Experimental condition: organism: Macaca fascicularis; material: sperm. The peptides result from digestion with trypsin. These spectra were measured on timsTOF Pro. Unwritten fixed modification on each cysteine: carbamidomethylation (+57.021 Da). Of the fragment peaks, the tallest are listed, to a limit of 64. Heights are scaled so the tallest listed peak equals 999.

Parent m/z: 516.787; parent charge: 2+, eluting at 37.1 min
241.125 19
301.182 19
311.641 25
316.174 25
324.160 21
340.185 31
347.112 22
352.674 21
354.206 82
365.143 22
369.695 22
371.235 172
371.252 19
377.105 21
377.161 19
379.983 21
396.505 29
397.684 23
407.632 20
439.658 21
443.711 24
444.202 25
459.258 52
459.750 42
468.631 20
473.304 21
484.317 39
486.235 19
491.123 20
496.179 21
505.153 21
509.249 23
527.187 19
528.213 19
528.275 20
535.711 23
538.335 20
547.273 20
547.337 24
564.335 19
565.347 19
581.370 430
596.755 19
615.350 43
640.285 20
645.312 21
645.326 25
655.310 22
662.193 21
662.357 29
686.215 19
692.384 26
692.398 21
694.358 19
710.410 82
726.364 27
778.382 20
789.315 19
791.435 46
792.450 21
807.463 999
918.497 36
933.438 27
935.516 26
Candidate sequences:
1. PQPEPIPVR - firm, 99%
Modifications: none
Formula: C47H77N13O13
Matched intensity: 64%
Neutral mass: 1031.559 Da
Termini: one end was not made by the enzyme
Assignments:
241.125 19 unassigned
301.182 19 unassigned
311.641 25 unassigned
316.174 25 unassigned
324.160 21 unassigned
340.185 31 int. EPI
347.112 22 unassigned
352.674 21 unassigned
354.206 82 y3-NH3
365.143 22 unassigned
369.695 22 unassigned
371.235 172 y3
371.252 19 unassigned
377.105 21 unassigned
377.161 19 unassigned
379.983 21 unassigned
396.505 29 unassigned
397.684 23 unassigned
407.632 20 unassigned
439.658 21 unassigned
443.711 24 unassigned
444.202 25 unassigned
459.258 52 y8-H2O 2+
459.750 42 y8-NH3 2+
468.631 20 unassigned
473.304 21 unassigned
484.317 39 y4
486.235 19 unassigned
491.123 20 unassigned
496.179 21 unassigned
505.153 21 unassigned
509.249 23 unassigned
527.187 19 unassigned
528.213 19 unassigned
528.275 20 unassigned
535.711 23 unassigned
538.335 20 unassigned
547.273 20 unassigned
547.337 24 unassigned
564.335 19 unassigned
565.347 19 unassigned
581.370 430 y5
596.755 19 unassigned
615.350 43 unassigned
640.285 20 unassigned
645.312 21 b6-NH3
645.326 25 unassigned
655.310 22 unassigned
662.193 21 unassigned
662.357 29 unassigned
686.215 19 unassigned
692.384 26 unassigned
692.398 21 y6-H2O
694.358 19 unassigned
710.410 82 y6
726.364 27 unassigned
778.382 20 unassigned
789.315 19 unassigned
791.435 46 unassigned
792.450 21 unassigned
807.463 999 y7
918.497 36 y8-NH3
933.438 27 unassigned
935.516 26 y8